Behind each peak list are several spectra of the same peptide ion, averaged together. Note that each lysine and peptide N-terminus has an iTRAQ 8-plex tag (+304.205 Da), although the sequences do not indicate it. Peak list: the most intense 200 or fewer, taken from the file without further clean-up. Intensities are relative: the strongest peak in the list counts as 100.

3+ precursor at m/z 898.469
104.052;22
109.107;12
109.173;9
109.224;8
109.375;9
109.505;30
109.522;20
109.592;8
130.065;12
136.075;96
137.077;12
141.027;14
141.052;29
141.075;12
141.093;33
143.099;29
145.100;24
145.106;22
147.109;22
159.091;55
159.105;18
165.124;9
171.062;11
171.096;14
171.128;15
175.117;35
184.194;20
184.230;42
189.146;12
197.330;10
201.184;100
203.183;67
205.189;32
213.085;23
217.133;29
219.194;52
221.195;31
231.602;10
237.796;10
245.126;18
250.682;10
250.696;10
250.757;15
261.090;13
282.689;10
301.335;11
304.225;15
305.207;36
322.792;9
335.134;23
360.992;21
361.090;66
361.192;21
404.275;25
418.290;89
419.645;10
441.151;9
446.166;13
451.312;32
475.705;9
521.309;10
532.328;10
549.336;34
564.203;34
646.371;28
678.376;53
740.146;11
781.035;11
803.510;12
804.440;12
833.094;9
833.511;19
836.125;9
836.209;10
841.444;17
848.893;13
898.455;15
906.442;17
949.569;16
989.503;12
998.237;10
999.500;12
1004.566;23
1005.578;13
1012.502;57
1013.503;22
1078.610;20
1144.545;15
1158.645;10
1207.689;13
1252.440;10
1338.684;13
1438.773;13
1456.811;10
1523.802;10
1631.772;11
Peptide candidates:
1. LMEYGNMLVMEQ[Deamidated]ENVKR [98%]
Bonds covered: 9 of 16
Organism: Arabidopsis thaliana
Identified fragments: 104.052 -> imm. M, 136.075 -> imm. Y, 137.077 -> imm. Y iso1, 175.117 -> y1+, 305.207 -> whole tag, 335.134 -> internal YGN, 418.290 -> b1+, 549.336 -> b2+, 678.376 -> b3+, 803.510 -> y4-NH3+, 841.444 -> b4+, 898.455 -> prec+++, 949.569 -> y5+, 999.500 -> y14-H2O++, 1012.502 -> b6+, 1013.503 -> b6+ iso1, 1078.610 -> y6+, 1338.684 -> y8+

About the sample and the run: This sample is of Arabidopsis thaliana origin. Peptides were fragmented with HCD.